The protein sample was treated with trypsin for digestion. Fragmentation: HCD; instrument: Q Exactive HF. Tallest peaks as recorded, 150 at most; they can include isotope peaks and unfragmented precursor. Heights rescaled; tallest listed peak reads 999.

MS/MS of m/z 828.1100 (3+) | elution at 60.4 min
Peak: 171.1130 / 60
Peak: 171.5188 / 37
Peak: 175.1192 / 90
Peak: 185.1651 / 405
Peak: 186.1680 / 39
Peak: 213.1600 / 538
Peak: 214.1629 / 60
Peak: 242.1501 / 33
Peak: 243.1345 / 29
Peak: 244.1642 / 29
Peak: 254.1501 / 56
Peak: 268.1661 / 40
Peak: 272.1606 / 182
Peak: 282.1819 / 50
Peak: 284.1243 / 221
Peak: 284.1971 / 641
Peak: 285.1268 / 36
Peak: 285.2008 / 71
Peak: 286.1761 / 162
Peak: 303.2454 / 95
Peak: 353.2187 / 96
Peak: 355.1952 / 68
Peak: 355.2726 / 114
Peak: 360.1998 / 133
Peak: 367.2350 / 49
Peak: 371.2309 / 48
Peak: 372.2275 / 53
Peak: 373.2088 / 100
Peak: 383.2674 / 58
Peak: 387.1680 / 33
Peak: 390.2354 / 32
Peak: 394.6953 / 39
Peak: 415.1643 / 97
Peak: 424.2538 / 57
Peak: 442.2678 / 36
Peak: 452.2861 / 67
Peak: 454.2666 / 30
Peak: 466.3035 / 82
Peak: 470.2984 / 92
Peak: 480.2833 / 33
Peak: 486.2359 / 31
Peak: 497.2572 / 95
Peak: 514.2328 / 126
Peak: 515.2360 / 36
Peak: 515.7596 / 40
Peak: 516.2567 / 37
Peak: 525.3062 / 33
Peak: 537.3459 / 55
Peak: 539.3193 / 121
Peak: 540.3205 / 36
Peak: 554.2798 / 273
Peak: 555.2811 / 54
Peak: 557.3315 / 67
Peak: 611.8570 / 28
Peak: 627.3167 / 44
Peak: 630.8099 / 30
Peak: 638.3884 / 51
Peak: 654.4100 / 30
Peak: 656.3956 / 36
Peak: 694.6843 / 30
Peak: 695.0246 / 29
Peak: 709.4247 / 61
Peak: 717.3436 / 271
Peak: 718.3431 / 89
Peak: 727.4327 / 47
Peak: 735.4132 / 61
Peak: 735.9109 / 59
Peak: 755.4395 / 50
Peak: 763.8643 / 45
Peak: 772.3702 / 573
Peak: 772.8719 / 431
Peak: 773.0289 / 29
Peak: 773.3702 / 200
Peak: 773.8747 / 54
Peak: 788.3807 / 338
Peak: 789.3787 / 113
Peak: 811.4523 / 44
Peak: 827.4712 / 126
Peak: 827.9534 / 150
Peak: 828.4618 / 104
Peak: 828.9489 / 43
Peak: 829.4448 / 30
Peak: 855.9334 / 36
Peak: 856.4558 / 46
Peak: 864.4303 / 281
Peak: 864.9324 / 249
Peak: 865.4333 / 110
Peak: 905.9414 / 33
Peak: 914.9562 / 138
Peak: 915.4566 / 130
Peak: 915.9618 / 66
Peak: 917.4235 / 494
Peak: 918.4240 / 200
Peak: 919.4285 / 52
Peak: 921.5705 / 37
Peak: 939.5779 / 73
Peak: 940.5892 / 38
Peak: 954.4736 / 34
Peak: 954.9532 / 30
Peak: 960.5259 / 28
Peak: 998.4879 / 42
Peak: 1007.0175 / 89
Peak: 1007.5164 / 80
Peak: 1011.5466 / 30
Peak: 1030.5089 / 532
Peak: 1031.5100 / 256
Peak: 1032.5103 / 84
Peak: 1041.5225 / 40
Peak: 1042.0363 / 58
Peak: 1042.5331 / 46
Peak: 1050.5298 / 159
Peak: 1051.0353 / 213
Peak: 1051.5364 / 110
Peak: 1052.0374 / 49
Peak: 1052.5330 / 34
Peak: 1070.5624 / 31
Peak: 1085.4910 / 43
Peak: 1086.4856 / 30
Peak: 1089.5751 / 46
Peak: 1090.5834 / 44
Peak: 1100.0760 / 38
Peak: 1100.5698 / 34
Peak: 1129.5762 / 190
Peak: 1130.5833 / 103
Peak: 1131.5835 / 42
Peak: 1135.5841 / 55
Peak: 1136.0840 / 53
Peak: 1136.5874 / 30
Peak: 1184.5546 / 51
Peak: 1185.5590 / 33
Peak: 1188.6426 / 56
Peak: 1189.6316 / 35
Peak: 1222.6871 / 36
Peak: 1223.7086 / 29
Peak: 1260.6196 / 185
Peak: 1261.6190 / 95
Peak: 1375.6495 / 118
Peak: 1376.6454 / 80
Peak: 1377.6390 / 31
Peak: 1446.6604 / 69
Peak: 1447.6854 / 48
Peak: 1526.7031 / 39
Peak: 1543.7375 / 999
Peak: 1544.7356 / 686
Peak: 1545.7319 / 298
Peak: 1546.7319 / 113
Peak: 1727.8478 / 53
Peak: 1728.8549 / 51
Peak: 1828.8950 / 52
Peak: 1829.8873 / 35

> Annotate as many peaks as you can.
175.12 = y1 +R, 360.20 = y3 +GQ, 497.26 = y4 +H, 554.28 = y5 +G, 717.34 = y6 +Y, 788.38 = y7 +A, 394.70 = y7(2+), 917.42 = y8 +E, 1030.51 = y9 +I, 515.76 = y9(2+), 1129.58 = y10 +V, 1260.62 = y11 +M, 630.81 = y11(2+), 1375.65 = y12 +D, 1543.74 = y14 +PA, 772.37 = y14(2+), 1727.85 = y15 +K[Propionyl], 864.43 = y15(2+), 1828.90 = y16 +T, 914.96 = y16(2+), 1007.02 = y17(2+) +K[Propionyl], 1050.53 = y18(2+) +S, 1100.08 = y19(2+) +V, 1135.58 = y20(2+) +A, 213.16 = b2 +LV, 284.20 = b3 +A, 383.27 = b4 +V, 470.30 = b5 +S, 611.86 = b11(2+), 1526.70 = y14-17, 763.86 = y14-17(2+), 905.94 = y16-18(2+), 1041.52 = y18-18(2+), 452.29 = b5-18, 921.57 = b8-18, 185.17 = a2, 355.27 = a4, 171.11 = VA internal, 243.13 = IE internal, 244.16 = SK[Propionyl]-28 internal, 254.15 = SK[Propionyl]-18 internal, 268.17 = K[Propionyl]T-18 internal, 272.16 = SK[Propionyl] internal, 282.18 = K[Propionyl]P internal, 284.12 = PAD internal, 286.18 = K[Propionyl]T internal, 353.22 = K[Propionyl]PA internal, 355.20 = SK[Propionyl]T-18 internal, 371.23 = VSK[Propionyl] internal, 373.21 = SK[Propionyl]T internal, 415.16 = PADM internal, 442.27 = AVSK[Propionyl] internal, 454.27 = TK[Propionyl]PA internal, 514.23 = PADMV internal, 557.33 = SK[Propionyl]TK[Propionyl] internal, 627.32 = PADMVI internal, 186.17 = a2 iso1, 214.16 = b2 iso1, 285.13 = PAD internal iso1, 285.20 = b3 iso1, 515.24 = PADMV internal iso1, 516.26 = y9(2+) iso1, 555.28 = y5 iso1, 718.34 = y6 iso1, 772.87 = y14(2+) iso1, 773.37 = y14(2+) iso2, 773.87 = y14(2+) iso3, 789.38 = y7 iso1, 864.93 = y15(2+) iso1, 865.43 = y15(2+) iso2, 915.46 = y16(2+) iso1, 915.96 = y16(2+) iso2, 918.42 = y8 iso1, 919.43 = y8 iso2, 1007.52 = y17(2+) iso1, 1031.51 = y9 iso1, 1032.51 = y9 iso2, 1051.04 = y18(2+) iso1, 1051.54 = y18(2+) iso2, 1052.04 = y18(2+) iso3, 1100.57 = y19(2+) iso1, 1130.58 = y10 iso1, 1131.58 = y10 iso2, 1136.08 = y20(2+) iso1, 1136.59 = y20(2+) iso2, 1261.62 = y11 iso1, 1376.65 = y12 iso1, 1377.64 = y12 iso2, 1544.74 = y14 iso1, 1545.73 = y14 iso2, 1546.73 = y14 iso3, 1728.85 = y15 iso1, 1829.89 = y16 iso1

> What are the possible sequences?
1) LVAVSK[Propionyl]TK[Propionyl]PADMVIEAYGHGQR - fairly high